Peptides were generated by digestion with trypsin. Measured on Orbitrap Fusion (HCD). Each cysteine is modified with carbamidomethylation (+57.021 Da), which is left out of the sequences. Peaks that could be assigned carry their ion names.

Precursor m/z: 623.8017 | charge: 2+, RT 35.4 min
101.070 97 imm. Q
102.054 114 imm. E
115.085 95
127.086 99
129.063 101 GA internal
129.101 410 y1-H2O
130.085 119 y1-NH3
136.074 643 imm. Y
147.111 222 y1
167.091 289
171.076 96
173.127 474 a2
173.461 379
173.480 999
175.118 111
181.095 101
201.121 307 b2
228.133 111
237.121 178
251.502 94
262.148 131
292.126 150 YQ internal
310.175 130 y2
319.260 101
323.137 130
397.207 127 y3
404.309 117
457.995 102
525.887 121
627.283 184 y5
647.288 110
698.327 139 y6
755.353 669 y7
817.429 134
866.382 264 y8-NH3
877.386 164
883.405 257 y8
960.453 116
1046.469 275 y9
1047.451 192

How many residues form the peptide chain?
The peptide is 11 residues long.

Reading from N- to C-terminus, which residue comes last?
Lysine, written K.

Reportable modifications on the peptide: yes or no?
Nope.

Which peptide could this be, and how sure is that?
VTYQGATESYK
Match confidence: 99%